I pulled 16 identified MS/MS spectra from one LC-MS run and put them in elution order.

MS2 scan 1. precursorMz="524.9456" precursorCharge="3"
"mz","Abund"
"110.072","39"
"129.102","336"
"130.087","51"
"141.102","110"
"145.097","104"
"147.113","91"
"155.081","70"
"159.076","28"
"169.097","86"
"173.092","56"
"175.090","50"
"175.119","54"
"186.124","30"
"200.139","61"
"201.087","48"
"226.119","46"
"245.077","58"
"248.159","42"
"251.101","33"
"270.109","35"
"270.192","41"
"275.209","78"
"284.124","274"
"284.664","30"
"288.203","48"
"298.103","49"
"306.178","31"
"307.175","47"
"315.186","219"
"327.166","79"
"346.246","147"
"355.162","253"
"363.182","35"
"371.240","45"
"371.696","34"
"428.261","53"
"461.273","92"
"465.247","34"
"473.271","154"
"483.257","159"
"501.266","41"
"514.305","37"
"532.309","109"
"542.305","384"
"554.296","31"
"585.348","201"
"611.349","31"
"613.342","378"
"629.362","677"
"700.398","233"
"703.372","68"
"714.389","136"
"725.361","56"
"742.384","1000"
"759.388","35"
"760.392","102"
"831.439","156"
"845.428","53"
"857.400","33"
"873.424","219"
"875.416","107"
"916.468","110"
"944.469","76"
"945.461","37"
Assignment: RLTGNAEMAPADAKK (confidence 99%)
Mods: none
Calculated monoisotopic mass: 1571.8090 Da
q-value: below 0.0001
Protein: Large ribosomal subunit protein bL35 (rpmI, A0ABY6I2H5)
Organism: Streptomyces peucetius
Peak identities: 147.113 = y1; 275.209 = y2; 346.246 = y3; 461.273 = y4; 532.309 = y5; 629.362 = y6; 315.186 = y6++; 700.398 = y7; 831.439 = y8; 270.192 = b2; 371.240 = b3; 186.124 = b3++; 428.261 = b4; 542.305 = b5; 613.342 = b6; 307.175 = b6++; 742.384 = b7; 371.696 = b7++; 873.424 = b8; 944.469 = b9; 129.102 = y1-H2O; 130.087 = y1-NH3; 611.349 = y6-H2O; 306.178 = y6-H2O++; 725.361 = b7-NH3; 363.182 = b7-NH3++; 585.348 = a6; 714.389 = a7; 845.428 = a8; 916.468 = a9; 141.102 = internal AP-CO; 159.076 = internal TG; 169.097 = internal AP; 173.092 = internal AE-CO; 200.139 = internal AK; 201.087 = internal AE; 284.124 = internal PAD; 355.162 = internal APAD; 483.257 = internal PADAK

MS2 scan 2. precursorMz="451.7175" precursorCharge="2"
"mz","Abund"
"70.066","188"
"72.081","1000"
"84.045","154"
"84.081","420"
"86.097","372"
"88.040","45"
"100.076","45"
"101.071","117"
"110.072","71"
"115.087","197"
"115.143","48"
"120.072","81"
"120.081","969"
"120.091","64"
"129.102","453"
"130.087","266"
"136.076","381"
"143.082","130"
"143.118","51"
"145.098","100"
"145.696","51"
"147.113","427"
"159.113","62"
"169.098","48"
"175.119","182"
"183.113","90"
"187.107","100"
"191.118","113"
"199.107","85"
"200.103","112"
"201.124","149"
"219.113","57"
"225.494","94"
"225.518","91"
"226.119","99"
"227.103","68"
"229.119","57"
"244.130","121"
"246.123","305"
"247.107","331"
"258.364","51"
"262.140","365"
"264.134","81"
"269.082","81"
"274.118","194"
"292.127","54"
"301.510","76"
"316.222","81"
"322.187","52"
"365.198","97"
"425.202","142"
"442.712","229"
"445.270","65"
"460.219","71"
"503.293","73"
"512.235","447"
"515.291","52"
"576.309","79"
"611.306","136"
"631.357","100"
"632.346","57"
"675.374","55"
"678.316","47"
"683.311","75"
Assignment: QYVSYDK (confidence 99%)
Mods: none
Calculated monoisotopic mass: 901.4181 Da
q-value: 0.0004
Protein: Immune inhibitor A (OGH68_13245, A0ABY6I6I0)
Organism: Streptomyces peucetius
Peak identities: 147.113 = y1; 262.140 = y2; 425.202 = y3; 512.235 = y4; 611.306 = y5; 292.127 = b2; 129.102 = y1-H2O; 130.087 = y1-NH3; 244.130 = y2-H2O; 274.118 = b2-H2O; 460.219 = b4-H2O; 101.071 = a1; 264.134 = a2; 442.712 = p-H2O++; 72.081 = immonium V; 84.045 = immonium Q-NH3; 84.081 = immonium K-NH3; 88.040 = immonium D; 136.076 = immonium Y

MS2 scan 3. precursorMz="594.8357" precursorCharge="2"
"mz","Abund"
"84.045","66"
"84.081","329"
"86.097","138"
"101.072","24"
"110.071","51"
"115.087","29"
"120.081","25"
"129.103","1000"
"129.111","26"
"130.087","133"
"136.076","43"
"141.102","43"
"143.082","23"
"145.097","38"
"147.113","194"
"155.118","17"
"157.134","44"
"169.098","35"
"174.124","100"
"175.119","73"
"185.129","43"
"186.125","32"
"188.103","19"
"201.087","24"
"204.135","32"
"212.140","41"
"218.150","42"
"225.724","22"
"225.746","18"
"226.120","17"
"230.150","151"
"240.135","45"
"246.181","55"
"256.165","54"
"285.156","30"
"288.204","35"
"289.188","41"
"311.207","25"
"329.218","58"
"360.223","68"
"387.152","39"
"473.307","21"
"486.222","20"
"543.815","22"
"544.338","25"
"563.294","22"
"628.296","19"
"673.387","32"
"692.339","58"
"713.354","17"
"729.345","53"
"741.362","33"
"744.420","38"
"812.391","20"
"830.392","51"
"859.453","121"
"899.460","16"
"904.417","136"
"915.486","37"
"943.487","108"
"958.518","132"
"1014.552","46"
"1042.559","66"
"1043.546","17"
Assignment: TAGERVDTLVK (confidence 90%)
Mods: none
Calculated monoisotopic mass: 1187.6510 Da
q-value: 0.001
Peak identities: 147.113 = y1; 246.181 = y2; 729.345 = b7; 830.392 = b8; 943.487 = b9; 1042.559 = b10; 129.103 = y1-H2O; 130.087 = y1-NH3; 812.391 = b8-H2O; 145.097 = a2; 915.486 = a9; 1014.552 = a10; 84.045 = immonium E-H2O; 84.081 = immonium K-NH3; 86.097 = immonium L/I

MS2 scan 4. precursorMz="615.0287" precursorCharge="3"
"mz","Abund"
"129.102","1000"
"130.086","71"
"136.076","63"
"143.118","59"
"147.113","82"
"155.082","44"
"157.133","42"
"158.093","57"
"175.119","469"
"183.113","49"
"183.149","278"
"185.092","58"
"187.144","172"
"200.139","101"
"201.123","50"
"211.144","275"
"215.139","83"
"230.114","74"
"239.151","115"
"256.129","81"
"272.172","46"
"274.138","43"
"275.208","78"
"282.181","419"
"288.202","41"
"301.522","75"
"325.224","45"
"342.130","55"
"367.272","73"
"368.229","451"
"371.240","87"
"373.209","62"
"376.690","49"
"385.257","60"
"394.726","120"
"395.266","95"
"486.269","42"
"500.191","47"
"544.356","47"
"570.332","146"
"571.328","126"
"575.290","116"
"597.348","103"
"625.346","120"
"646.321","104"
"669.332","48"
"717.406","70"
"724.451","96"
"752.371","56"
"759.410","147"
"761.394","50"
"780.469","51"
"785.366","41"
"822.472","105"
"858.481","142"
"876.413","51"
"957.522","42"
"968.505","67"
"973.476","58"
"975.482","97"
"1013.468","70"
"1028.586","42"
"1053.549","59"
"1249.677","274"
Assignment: AKPLALPEDKTYAAVKK (confidence 90%)
Mods: none
Calculated monoisotopic mass: 1842.0615 Da
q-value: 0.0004
Protein: Pyruvate dehydrogenase E1 component (aceE, A0ABY6I4J5)
Organism: Streptomyces peucetius
Peak identities: 147.113 = y1; 275.208 = y2; 780.469 = y7; 1249.677 = y11; 625.346 = y11++; 717.406 = y13++; 822.472 = y15++; 200.139 = b2; 129.102 = y1-H2O; 130.086 = y1-NH3; 183.113 = b2-NH3; 136.076 = immonium Y

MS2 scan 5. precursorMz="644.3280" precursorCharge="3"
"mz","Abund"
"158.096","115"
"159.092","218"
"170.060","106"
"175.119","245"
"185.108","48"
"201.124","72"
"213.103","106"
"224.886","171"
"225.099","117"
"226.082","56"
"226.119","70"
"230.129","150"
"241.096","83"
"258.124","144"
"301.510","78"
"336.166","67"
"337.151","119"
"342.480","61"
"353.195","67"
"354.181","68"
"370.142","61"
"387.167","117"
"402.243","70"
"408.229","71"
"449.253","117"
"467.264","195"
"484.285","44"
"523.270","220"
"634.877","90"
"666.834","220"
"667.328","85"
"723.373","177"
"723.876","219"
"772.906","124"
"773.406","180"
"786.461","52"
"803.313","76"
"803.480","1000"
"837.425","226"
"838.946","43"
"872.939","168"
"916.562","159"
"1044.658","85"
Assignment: WAEVLATDTEGRAEQVR (confidence 99%)
Mods: none
Calculated monoisotopic mass: 1929.9545 Da
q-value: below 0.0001
Peak identities: 175.119 = y1; 402.243 = y3; 408.229 = y7++; 523.270 = y9++; 666.834 = y12++; 723.373 = y13++; 772.906 = y14++; 837.425 = y15++; 872.939 = y16++; 258.124 = b2; 387.167 = b3; 230.129 = a2; 159.092 = immonium W; 723.876 = y13++ iso1; 773.406 = y14++ iso1
Probable co-eluting peptide: QNKLPGYVLVR [z=2] - 484.285 = b4; 803.480 = y7; 916.562 = y8; 1044.658 = y9

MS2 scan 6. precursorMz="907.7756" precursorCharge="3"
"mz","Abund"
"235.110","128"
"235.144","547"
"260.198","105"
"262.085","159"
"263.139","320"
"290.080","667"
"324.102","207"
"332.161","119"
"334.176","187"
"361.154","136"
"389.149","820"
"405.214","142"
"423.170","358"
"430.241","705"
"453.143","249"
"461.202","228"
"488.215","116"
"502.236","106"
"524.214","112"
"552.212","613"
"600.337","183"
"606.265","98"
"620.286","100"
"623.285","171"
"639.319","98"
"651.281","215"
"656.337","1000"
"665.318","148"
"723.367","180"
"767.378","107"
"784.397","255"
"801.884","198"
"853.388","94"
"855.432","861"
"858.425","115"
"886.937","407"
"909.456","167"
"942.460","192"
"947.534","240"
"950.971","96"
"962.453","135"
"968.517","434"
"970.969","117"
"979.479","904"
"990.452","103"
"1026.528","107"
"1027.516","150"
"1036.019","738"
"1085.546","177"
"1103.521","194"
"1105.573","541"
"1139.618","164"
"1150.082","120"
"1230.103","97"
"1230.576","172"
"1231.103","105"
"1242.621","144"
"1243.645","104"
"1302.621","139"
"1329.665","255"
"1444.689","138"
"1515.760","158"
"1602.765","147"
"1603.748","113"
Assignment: VYC[Carbamidomethyl]EVLGQGLSADSHHIAQPEPTGR (confidence 99%)
Mods: carbamidomethylation on C3
Calculated monoisotopic mass: 2720.2977 Da
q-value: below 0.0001
Protein: 3-oxoacyl-[acyl-carrier-protein] synthase 2 (OGH68_10895, A0ABY6I6U0)
Organism: Streptomyces peucetius
Peak identities: 430.241 = y4; 656.337 = y6; 784.397 = y7; 855.432 = y8; 968.517 = y9; 1105.573 = y10; 1329.665 = y12; 1444.689 = y13; 1602.765 = y15; 801.884 = y15++; 858.425 = y16++; 886.937 = y17++; 950.971 = y18++; 979.479 = y19++; 1036.019 = y20++; 1085.546 = y21++; 1150.082 = y22++; 1230.103 = y23++; 263.139 = b2; 423.170 = b3; 552.212 = b4; 651.281 = b5; 942.460 = y18-NH3++; 970.969 = y19-NH3++; 1027.516 = y20-NH3++; 1302.621 = y24-H2O++; 235.144 = a2; 524.214 = a4; 623.285 = a5; 262.085 = internal C[Carbamidomethyl]E-CO; 290.080 = internal C[Carbamidomethyl]E; 324.102 = internal YC[Carbamidomethyl]; 389.149 = internal C[Carbamidomethyl]EV; 453.143 = internal YC[Carbamidomethyl]E; 502.236 = internal C[Carbamidomethyl]EVL

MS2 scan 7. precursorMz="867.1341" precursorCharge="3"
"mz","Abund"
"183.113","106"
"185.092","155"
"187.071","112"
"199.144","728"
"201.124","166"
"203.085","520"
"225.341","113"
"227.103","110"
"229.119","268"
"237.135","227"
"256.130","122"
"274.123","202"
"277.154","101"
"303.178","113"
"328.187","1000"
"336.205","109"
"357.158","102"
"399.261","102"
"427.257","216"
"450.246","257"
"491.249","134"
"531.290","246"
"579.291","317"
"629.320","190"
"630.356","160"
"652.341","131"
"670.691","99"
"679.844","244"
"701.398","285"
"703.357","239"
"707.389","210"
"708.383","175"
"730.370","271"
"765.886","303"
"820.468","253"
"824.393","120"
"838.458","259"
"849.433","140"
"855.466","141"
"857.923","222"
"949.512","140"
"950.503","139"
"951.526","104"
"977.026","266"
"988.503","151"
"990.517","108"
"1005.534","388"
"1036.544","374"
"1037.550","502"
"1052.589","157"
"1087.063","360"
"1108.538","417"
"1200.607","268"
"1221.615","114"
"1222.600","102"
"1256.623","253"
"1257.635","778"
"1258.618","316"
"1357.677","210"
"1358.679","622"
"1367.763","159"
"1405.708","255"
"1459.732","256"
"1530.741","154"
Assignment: VVEVYGPESSGKTTLTLHAVANAQK (confidence 99%)
Mods: none
Calculated monoisotopic mass: 2598.3653 Da
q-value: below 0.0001
Protein: Protein RecA (recA, A0ABY6IDK2)
Organism: Streptomyces peucetius
Peak identities: 531.290 = y5; 630.356 = y6; 701.398 = y7; 838.458 = y8; 951.526 = y9; 1052.589 = y10; 1367.763 = y13; 820.468 = y16++; 977.026 = y19++; 1005.534 = y20++; 1087.063 = y21++; 199.144 = b2; 328.187 = b3; 427.257 = b4; 855.466 = y17-NH3++; 629.320 = b6-H2O; 765.886 = b15-NH3++; 399.261 = a4; 491.249 = internal VEVY
Probable co-eluting peptide: AMATTGYSELKEFQR [z=2] - 203.085 = b2; 274.123 = b3; 303.178 = y2; 450.246 = y3; 579.291 = y4; 707.389 = y5; 949.512 = y7; 1036.544 = y8; 1256.623 = y10; 1357.677 = y11

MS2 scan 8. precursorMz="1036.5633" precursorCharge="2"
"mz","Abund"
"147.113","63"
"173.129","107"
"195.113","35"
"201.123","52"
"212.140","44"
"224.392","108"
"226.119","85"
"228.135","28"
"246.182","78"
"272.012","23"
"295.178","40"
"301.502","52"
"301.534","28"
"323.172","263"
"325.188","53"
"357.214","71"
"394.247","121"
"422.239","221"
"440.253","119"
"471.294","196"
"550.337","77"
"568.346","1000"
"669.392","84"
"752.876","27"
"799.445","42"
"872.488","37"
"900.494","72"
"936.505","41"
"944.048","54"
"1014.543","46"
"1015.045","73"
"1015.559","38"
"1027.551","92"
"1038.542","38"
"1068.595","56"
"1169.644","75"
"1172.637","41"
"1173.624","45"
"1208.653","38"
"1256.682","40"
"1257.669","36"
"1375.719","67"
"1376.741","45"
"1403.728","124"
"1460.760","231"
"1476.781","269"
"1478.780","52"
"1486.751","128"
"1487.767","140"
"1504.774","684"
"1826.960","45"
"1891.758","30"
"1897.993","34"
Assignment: TVLNNTRTPATSFTPPQVK (confidence 99%)
Mods: none
Calculated monoisotopic mass: 2071.1062 Da
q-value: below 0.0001
Protein: ABC transporter substrate-binding protein (OGH68_23870, A0ABY6IDD0)
Organism: Streptomyces peucetius
Peak identities: 147.113 = y1; 246.182 = y2; 471.294 = y4; 568.346 = y5; 669.392 = y6; 1172.637 = y11; 936.505 = y17++; 201.123 = b2; 799.445 = b7; 900.494 = b8; 1068.595 = b10; 1169.644 = b11; 1256.682 = b12; 1403.728 = b13; 1504.774 = b14; 1826.960 = b17; 357.214 = y3-NH3; 1486.751 = b14-H2O; 1487.767 = b14-NH3; 173.129 = a2; 1476.781 = a14; 1027.551 = p-H2O++; 195.113 = internal PP; 226.119 = internal PQ; 228.135 = internal LN; 323.172 = internal PPQ; 325.188 = internal PQV; 422.239 = internal PPQV

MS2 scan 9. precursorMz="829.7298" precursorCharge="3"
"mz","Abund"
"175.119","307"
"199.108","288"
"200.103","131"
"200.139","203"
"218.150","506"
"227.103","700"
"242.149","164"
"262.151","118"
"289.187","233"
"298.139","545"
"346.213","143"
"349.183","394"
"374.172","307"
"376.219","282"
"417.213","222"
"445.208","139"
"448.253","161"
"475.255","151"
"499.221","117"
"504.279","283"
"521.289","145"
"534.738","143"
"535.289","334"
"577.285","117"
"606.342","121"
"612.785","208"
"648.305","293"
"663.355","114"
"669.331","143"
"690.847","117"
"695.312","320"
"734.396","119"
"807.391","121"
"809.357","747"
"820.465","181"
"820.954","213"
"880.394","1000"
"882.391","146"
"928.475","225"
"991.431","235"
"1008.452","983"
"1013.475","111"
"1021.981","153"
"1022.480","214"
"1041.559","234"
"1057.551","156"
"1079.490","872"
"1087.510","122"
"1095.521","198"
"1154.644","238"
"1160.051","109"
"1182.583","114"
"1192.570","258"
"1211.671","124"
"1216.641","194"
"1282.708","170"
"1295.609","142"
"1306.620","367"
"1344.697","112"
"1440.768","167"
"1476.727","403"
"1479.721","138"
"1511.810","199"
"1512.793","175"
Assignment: APEFTEAAGHGLNLAQANC[Carbamidomethyl]SVSSR (confidence 99%)
Mods: carbamidomethylation on C19
Calculated monoisotopic mass: 2486.1608 Da
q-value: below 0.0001
Peak identities: 175.119 = y1; 262.151 = y2; 349.183 = y3; 448.253 = y4; 535.289 = y5; 695.312 = y6; 809.357 = y7; 880.394 = y8; 1008.452 = y9; 1079.490 = y10; 1192.570 = y11; 1306.620 = y12; 1476.727 = y14; 807.391 = y15++; 1021.981 = y20++; 1095.521 = y21++; 1160.051 = y22++; 298.139 = b3; 445.208 = b4; 534.738 = b11++; 1295.609 = b13; 648.305 = b13++; 1479.721 = b15; 991.431 = y9-NH3; 1013.475 = y20-NH3++; 417.213 = a4; 199.108 = internal PE-CO; 200.103 = internal AQ; 227.103 = internal PE; 374.172 = internal PEF; 1022.480 = y20++ iso1

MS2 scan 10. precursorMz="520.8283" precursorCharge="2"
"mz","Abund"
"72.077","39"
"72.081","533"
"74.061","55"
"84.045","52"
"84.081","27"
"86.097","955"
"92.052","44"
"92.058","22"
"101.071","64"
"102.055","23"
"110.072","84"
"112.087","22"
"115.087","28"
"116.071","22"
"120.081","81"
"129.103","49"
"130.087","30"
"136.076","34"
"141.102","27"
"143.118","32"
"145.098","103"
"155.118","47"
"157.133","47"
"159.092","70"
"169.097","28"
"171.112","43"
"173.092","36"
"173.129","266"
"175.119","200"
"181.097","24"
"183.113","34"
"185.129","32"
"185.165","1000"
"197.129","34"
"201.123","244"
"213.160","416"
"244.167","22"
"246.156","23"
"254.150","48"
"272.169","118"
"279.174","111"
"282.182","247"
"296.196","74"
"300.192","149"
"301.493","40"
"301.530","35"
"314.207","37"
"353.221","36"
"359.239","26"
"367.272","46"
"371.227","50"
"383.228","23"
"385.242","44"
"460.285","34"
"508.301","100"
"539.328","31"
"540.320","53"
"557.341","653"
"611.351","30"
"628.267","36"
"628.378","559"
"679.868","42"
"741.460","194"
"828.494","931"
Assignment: VLSIAPTIAR (confidence 99%)
Mods: none
Calculated monoisotopic mass: 1039.6390 Da
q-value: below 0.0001
Protein: Ribose-phosphate pyrophosphokinase (prs, A0ABY6I6D7)
Organism: Streptomyces peucetius
Peak identities: 175.119 = y1; 246.156 = y2; 359.239 = y3; 460.285 = y4; 557.341 = y5; 279.174 = y5++; 628.378 = y6; 741.460 = y7; 828.494 = y8; 213.160 = b2; 300.192 = b3; 539.328 = y5-H2O; 540.320 = y5-NH3; 611.351 = y6-NH3; 282.182 = b3-H2O; 185.165 = a2; 141.102 = internal AP-CO; 157.133 = internal IA-CO; 169.097 = internal AP; 173.129 = internal LS-CO; 183.113 = internal LS-H2O; 185.129 = internal IA; 201.123 = internal LS; 296.196 = internal LSI-H2O; 314.207 = internal LSI; 383.228 = internal IAPT; 385.242 = internal LSIA; 72.081 = immonium V; 74.061 = immonium T; 86.097 = immonium L/I; 112.087 = immonium R-NH3

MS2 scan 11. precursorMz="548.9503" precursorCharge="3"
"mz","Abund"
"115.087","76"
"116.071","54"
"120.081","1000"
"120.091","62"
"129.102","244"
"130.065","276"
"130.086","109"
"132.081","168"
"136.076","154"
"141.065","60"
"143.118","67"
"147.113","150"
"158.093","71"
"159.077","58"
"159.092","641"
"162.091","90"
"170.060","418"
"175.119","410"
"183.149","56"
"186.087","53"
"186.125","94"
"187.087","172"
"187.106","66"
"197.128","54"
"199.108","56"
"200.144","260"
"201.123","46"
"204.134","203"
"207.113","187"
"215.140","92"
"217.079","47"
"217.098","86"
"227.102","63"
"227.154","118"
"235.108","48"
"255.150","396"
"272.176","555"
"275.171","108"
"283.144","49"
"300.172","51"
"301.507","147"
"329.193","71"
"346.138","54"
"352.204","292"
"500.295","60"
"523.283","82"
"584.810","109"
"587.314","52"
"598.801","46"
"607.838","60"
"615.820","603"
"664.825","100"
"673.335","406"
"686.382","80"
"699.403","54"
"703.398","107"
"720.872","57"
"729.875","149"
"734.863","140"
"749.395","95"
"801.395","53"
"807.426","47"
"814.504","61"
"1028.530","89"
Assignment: FSEIYDRIGFAAAGK (confidence 90%); else WINGQGGLDWSVRR selected as M+1 (confidence 5%)
More than one sequence is compatible with the scan.
Mods: none
Calculated monoisotopic mass: 1643.8308 Da
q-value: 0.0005
Protein: Proteasome subunit alpha (prcA, A0ABY6I2K3)
Organism: Streptomyces peucetius
Peak identities for the leading candidate: 147.113 = y1; 204.134 = y2; 275.171 = y3; 584.810 = y11++; 749.395 = y14++; 235.108 = b2; 129.102 = y1-H2O; 130.086 = y1-NH3; 186.125 = y2-H2O; 187.106 = y2-NH3; 217.098 = b2-H2O; 346.138 = b3-H2O; 207.113 = a2; 120.081 = immonium F; 136.076 = immonium Y

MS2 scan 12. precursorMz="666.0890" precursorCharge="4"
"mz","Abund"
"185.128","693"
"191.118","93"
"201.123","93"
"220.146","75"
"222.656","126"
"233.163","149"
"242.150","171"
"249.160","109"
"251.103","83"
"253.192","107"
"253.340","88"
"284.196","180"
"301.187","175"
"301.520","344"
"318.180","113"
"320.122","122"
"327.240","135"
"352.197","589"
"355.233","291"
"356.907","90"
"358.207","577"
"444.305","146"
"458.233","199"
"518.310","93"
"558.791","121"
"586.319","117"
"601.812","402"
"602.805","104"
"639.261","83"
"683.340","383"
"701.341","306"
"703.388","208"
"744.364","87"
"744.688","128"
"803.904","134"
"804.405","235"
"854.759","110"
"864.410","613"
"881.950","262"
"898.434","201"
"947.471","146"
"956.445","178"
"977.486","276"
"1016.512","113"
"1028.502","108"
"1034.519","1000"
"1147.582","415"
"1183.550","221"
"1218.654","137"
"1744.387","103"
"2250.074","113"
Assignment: VAFLSDHEGVGALYSSLPDGSDLRR (confidence 90%)
Mods: none
Calculated monoisotopic mass: 2660.3194 Da
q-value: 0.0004
Peak identities: 444.305 = y3; 222.656 = y3++; 703.388 = y6; 352.197 = y6++; 458.233 = y8++; 601.812 = y11++; 683.340 = y12++; 803.904 = y15++; 881.950 = y17++; 744.364 = y21+++; 854.759 = y24+++; 318.180 = b3; 956.445 = b9; 898.434 = y8-NH3; 242.150 = internal GAL; 804.405 = y15++ iso1

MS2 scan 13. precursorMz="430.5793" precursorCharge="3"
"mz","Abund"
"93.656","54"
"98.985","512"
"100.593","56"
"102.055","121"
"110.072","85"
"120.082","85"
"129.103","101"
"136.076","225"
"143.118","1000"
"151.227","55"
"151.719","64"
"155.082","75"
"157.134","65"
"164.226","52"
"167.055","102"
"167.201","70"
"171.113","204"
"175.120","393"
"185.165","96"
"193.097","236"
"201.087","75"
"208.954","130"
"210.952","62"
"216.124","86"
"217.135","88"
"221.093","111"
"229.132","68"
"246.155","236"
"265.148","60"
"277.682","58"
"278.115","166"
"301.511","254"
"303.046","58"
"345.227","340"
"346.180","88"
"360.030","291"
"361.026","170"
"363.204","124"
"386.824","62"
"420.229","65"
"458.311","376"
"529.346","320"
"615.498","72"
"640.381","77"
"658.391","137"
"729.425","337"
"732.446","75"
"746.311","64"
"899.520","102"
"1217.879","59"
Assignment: GIGYGIAEALVAR (confidence 99%)
Mods: none
Calculated monoisotopic mass: 1288.7139 Da
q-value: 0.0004
Protein: SDR family oxidoreductase (OGH68_05385, A0ABY6I1U5)
Organism: Streptomyces peucetius
Peak identities: 175.120 = y1; 246.155 = y2; 345.227 = y3; 458.311 = y4; 529.346 = y5; 658.391 = y6; 729.425 = y7; 899.520 = y9; 171.113 = b2; 229.132 = y2-NH3; 640.381 = y6-H2O; 143.118 = a2; 193.097 = internal GY-CO; 201.087 = internal AE; 221.093 = internal GY; 278.115 = internal GYG; 102.055 = immonium E; 136.076 = immonium Y

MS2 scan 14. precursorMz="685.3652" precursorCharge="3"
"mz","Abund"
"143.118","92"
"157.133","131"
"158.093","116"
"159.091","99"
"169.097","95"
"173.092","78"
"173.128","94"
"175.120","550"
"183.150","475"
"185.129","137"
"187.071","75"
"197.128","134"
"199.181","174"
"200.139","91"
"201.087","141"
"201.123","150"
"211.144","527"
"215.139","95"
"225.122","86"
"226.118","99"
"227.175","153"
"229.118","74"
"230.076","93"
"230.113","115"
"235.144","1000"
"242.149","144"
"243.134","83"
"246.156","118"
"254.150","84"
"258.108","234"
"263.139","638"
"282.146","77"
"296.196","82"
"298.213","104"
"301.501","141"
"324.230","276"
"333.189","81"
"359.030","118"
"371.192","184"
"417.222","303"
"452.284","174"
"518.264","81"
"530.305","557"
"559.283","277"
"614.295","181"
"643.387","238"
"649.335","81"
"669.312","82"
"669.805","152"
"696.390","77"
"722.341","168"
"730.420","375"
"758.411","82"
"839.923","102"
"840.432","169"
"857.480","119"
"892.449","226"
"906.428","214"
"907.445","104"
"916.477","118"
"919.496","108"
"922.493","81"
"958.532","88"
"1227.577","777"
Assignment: YVLPLLQPSHGAELTMER (confidence 90%)
Mods: none
Calculated monoisotopic mass: 2053.0666 Da
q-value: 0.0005
Protein: ROK family transcriptional regulator (OGH68_29055, A0ABY6IDM1)
Organism: Streptomyces peucetius
Peak identities: 175.120 = y1; 649.335 = y5; 906.428 = y8; 1227.577 = y11; 614.295 = y11++; 839.923 = y15++; 263.139 = b2; 158.093 = y1-NH3; 669.312 = y12-H2O++; 669.805 = y12-NH3++; 235.144 = a2; 258.108 = internal GAE; 324.230 = internal LPL; 371.192 = internal GAEL; 452.284 = internal PLLQ; 840.432 = y15++ iso1

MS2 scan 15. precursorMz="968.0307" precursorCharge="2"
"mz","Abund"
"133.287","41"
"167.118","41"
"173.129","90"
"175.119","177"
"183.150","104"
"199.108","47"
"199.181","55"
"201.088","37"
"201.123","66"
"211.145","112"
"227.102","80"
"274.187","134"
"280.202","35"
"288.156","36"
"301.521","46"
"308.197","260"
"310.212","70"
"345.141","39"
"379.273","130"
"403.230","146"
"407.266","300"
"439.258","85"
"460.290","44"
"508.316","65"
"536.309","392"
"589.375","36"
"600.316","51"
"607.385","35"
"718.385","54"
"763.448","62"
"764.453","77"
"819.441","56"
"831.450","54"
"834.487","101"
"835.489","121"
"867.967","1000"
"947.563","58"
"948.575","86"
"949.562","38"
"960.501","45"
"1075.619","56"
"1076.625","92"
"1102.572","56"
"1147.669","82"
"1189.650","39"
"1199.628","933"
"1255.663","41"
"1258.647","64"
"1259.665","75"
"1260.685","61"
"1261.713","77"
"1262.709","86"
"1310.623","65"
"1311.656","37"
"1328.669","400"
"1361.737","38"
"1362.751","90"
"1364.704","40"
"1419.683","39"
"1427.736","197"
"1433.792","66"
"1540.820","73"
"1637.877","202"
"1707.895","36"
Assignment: SLPPLVEPAAELTVDEVR (confidence 99%)
Mods: none
Calculated monoisotopic mass: 1934.0361 Da
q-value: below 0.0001
Protein: Adenylyltransferase/sulfurtransferase MoeZ (moeZ, A0ABY6IB72)
Organism: Streptomyces peucetius
Peak identities: 175.119 = y1; 274.187 = y2; 403.230 = y3; 831.450 = y7; 960.501 = y8; 1102.572 = y10; 1199.628 = y11; 600.316 = y11++; 1328.669 = y12; 1427.736 = y13; 1540.820 = y14; 1637.877 = y15; 819.441 = y15++; 867.967 = y16++; 201.123 = b2; 508.316 = b5; 607.385 = b6; 589.375 = b6-H2O; 173.129 = a2; 183.150 = internal LP-CO; 199.108 = internal EP-CO; 201.088 = internal AE; 211.145 = internal LP; 227.102 = internal EP; 308.197 = internal LPP; 310.212 = internal PLV; 407.266 = internal PPLV; 439.258 = internal PLVE; 536.309 = internal PPLVE

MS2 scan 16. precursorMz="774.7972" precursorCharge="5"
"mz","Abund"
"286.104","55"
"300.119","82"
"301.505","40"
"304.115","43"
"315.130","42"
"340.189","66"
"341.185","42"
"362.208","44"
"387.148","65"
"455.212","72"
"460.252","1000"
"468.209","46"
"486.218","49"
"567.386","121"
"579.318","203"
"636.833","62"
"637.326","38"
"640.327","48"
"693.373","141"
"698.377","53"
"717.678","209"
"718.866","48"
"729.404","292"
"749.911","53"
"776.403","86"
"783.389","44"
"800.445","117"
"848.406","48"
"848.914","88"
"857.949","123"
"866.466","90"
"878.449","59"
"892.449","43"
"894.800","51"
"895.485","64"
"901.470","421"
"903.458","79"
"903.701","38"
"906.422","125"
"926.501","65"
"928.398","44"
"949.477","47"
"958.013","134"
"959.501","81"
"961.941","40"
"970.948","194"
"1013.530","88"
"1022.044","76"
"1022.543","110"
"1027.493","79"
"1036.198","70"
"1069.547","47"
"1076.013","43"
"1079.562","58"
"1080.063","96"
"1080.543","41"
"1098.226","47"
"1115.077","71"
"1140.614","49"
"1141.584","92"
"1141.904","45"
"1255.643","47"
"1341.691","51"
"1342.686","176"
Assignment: LFTSESVTEGHPDKIADQISDTILDALLREDPTSR (confidence 99%)
Mods: none
Calculated monoisotopic mass: 3868.9331 Da
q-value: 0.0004
Peak identities: 460.252 = y4; 579.318 = y10++; 636.833 = y11++; 693.373 = y12++; 749.911 = y13++; 800.445 = y14++; 857.949 = y15++; 901.470 = y16++; 958.013 = y17++; 1022.044 = y18++; 1079.562 = y19++; 1115.077 = y20++; 1341.691 = y24++; 894.800 = y24+++; 959.501 = y26+++; 1036.198 = y28+++; 1098.226 = y30+++; 362.208 = b3; 1069.547 = y9-NH3; 1140.614 = y10-NH3; 1255.643 = y11-NH3; 892.449 = y16-H2O++; 1013.530 = y18-NH3++; 848.406 = b16-NH3++; 286.104 = internal SES-H2O; 304.115 = internal SES; 315.130 = internal ADQ; 341.185 = internal PDK; 640.327 = internal PDKIAD; 848.914 = b16-NH3++ iso1; 1022.543 = y18++ iso1; 1080.063 = y19++ iso1

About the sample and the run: The sample was obtained from Streptomyces peucetius subsp. caesius. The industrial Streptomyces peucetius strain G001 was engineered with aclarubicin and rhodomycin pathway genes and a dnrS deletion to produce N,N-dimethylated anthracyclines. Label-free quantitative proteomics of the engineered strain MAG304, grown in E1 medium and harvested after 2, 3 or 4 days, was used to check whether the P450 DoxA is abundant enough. Digestion of the proteins employed trypsin. These are HCD spectra acquired on Q Exactive HF.